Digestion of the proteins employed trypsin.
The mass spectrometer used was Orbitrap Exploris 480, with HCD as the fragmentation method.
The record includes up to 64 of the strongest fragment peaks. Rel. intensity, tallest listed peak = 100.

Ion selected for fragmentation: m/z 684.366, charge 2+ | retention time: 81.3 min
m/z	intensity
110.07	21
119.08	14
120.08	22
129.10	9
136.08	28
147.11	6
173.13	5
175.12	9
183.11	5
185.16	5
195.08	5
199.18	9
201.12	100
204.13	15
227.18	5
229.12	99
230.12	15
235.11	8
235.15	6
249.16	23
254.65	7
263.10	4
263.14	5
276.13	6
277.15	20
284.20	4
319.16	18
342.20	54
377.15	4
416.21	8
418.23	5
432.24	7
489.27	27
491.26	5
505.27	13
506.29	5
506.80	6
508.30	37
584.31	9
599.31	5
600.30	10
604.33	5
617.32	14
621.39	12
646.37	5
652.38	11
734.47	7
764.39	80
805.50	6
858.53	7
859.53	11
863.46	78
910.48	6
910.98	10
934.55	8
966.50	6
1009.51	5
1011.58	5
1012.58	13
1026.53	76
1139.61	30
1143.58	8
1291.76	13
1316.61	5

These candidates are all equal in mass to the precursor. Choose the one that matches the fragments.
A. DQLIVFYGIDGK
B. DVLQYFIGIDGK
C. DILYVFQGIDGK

DILYVFQGIDGK, choice C.

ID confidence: 0.99
What each peak is: 201.12 a2 | 229.12 b2 | 764.39 y7 | 863.46 y8 | 1026.53 y9 | 342.20 b3 | 1139.61 y10 | 136.08 imm. Y | 489.27 y5 | 249.16 int(LY-28) | 120.08 imm. F | 277.15 int(LY) | 319.16 y3 | 204.13 y2 | 617.32 y6 | 505.27 b4 | 600.30 y6-17 | 129.10 y1-18 | 199.18 int(IL-28) | 432.24 y4 | 147.11 y1 | 276.13 int(FQ) | 235.15 int(YV-28) | 263.14 int(YV) | 599.31 y6-18 | 1009.51 y9-17 | 227.18 int(IL) | 604.33 b5